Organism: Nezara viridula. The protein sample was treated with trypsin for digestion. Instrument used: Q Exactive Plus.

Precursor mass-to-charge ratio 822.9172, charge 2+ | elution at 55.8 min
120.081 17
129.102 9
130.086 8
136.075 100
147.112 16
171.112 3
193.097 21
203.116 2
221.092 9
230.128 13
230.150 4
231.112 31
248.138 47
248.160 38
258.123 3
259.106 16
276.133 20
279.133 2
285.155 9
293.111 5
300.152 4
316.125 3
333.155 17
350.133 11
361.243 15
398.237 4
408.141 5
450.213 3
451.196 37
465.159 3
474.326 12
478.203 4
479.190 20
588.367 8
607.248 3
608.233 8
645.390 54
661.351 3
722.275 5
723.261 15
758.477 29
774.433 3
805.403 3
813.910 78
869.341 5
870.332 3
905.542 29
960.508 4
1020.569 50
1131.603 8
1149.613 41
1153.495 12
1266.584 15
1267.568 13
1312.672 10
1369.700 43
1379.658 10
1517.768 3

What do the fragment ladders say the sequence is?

For the precursor at m/z 822.9172 in charge state 2+, the neutral mass is 1643.820 Da.

Here is the y series, read from the C-terminus and starting from water plus a proton (19.018):
y1 147.112: +128.094 = K
y2 248.160: +101.048 = T
y3 361.243: +113.083 = L/I
y4 474.326: +113.083 = L/I
y5 588.367: +114.041 = N
y6 645.390: +57.023 = G
y7 758.477: +113.087 = L/I
y8 905.542: +147.065 = F
y9 1020.569: +115.027 = D
y10 1149.613: +129.044 = E
y11 1312.672: +163.059 = Y
y12 1369.700: +57.028 = G
From the last y ion to the whole peptide (MH+): 275.13 = perhaps F + Q, or K + M(+15.99) (order unknown)

With a proton (1.007) as the starting point, the b ladder from the N-terminus reads:
b2 276.133: +275.126 = perhaps F + Q, or K + M(+15.99) (order unknown)
b3 333.155: +57.022 = G

So far the sequence reads [gap 275.126]GYEDFLGNLLTK, with masses in place of the unread parts. Leu and Ile weigh the same, so both are written L.

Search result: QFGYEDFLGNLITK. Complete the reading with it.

QF accounts for the 275.126 gap (calc. 275.127).
Total: 1643.820 Da calculated, 1643.820 Da from the precursor.

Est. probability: 99%
Annotation:
* 136.075 = Imm-Y
* 813.910 = precursor-H2O++
* 645.390 = y6+
* 1020.569 = y9+
* 248.138 = a2+
* 1369.700 = y12+
* 1149.613 = y10+
* 248.160 = y2+
* 758.477 = y7+
* 905.542 = y8+
* 193.097 = internal-GY-CO
* 479.190 = b4-NH3+
* 276.133 = b2+
* 333.155 = b3+
* 120.081 = Imm-F
* 147.112 = y1+
* 259.106 = b2-NH3+
* 1266.584 = b11-H2O+
* 723.261 = b6-NH3+
* 361.243 = y3+
* 1267.568 = b11-NH3+
* 1153.495 = b10-H2O+
* 474.326 = y4+
* 350.133 = internal-GYE
* 1379.658 = b12-H2O+
* 1312.672 = y11+
* 285.155 = internal-LGN
* 221.092 = internal-GY
* 129.102 = y1-H2O+
* 588.367 = y5+
* 1131.603 = y10-H2O+
* 130.086 = y1-NH3+
* 608.233 = b5-NH3+
* 722.275 = b6-H2O+
* 293.111 = internal-YE
* 869.341 = b7-H2O+
* 408.141 = internal-YED
* 398.237 = internal-LGNL
* 230.150 = y2-H2O+
* 478.203 = b4-H2O+
* 258.123 = b2-H2O+
* 607.248 = b5-H2O+
* 316.125 = b3-NH3+
* 870.332 = b7-NH3+
* 171.112 = internal-LG
* 465.159 = internal-GYED